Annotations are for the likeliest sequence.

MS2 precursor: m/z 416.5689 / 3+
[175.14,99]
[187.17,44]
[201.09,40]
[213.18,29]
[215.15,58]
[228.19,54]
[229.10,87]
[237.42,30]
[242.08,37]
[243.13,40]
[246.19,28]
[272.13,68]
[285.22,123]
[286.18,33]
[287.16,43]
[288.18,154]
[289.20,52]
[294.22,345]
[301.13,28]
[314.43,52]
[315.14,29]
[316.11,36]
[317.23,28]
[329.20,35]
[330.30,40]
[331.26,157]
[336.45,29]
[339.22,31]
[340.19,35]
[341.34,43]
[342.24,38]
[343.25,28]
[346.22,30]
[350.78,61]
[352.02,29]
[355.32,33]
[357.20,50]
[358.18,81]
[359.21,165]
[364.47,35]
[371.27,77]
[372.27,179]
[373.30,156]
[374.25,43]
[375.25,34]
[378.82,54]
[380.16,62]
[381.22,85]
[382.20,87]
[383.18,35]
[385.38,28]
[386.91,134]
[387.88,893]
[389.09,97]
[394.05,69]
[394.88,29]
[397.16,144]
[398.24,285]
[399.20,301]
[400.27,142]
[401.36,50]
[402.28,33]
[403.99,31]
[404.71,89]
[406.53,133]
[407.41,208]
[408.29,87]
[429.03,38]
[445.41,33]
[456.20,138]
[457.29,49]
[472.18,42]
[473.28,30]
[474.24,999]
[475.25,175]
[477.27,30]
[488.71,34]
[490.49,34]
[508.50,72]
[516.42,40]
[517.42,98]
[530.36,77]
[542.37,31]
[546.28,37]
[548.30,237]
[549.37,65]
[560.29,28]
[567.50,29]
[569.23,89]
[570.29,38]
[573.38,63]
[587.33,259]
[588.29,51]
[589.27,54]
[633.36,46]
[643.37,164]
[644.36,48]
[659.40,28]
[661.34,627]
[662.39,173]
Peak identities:
y1 +R 175.14
y3 +SP 359.21
y4 +D 474.24
y5 +L 587.33
y5++ 294.22
y9++ 517.42
b2 +LT 215.15
b4 +VY 477.27
b5 +A 548.30
b6 +L 661.34
b6++ 331.26
b7++ +L 387.88
y4-H2O 456.20
b6-H2O 643.37
a2 187.17
y4-H2O isotope 457.29
y4 isotope 475.25
b5 isotope 549.37
y5 isotope 588.29
b6-H2O isotope 644.36
b6 isotope 662.39
Top hit: LTVYALLDSPR
How sure: firm
Chemical formula: C57H94N14O17
Monoisotopic mass: 1246.6921 Da
Share of listed intensity explained: 49%
Backbone bonds with an ion: 7 of 10
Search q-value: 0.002
Measured neutral mass: 1246.685 Da

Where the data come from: Peptides were generated by digestion with trypsin. MS instrument: LTQ Orbitrap Velos. Expect fragment mass errors of up to 0.5 m/z.